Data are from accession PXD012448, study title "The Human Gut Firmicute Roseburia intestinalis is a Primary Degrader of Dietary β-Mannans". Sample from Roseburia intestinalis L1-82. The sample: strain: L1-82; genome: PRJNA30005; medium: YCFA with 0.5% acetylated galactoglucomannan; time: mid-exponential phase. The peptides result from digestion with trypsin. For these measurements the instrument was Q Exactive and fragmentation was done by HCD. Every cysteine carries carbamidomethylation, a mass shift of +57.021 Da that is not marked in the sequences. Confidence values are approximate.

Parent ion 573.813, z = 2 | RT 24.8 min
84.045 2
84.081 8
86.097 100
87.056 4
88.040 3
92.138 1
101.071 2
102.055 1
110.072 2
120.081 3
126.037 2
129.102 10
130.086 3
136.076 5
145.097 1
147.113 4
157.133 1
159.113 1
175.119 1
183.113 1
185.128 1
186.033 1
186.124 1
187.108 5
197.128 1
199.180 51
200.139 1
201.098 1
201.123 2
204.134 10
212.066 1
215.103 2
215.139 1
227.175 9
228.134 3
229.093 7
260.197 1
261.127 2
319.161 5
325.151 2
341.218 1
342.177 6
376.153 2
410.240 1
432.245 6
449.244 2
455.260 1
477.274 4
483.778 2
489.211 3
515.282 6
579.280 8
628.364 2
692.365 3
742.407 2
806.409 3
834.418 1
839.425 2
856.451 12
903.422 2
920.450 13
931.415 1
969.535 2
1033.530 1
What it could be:
1. LINNIM(ox)LDGK, probability 0.99
Mods: oxidation on M6; Formula: C49H87N13O16S; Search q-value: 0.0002; Protein: Small ribosomal subunit protein uS7 (rpsG, C7GG89); Species: Roseburia intestinalis; Measured neutral mass: 1145.611 Da
Fragment annotation: 147.113: y1+ | 204.134: y2+ | 319.161: y3+ | 432.245: y4+ | 579.280: y5+ | 692.365: y6+ | 806.409: y7+ | 920.450: y8+ | 1033.530: y9+ | 227.175: b2+ | 341.218: b3+ | 455.260: b4+ | 129.102: y1-H2O+ | 130.086: y1-NH3+ | 186.124: y2-H2O+ | 187.108: y2-NH3+ | 515.282: y5-CH4SO+ | 628.364: y6-CH4SO+ | 742.407: y7-CH4SO+ | 856.451: y8-CH4SO+ | 903.422: y8-NH3+ | 969.535: y9-CH4SO+ | 199.180: a2+ | 200.139: internal-IN-CO | 201.098: internal-NN-CO | 228.134: internal-IN | 229.093: internal-NN | 261.127: internal-IM(ox) | 342.177: internal-INN | 376.153: internal-M(ox)LD | 489.211: internal-NNIM(ox) | 84.081: immonium K-NH3 | 86.097: immonium L/I | 87.056: immonium N | 88.040: immonium D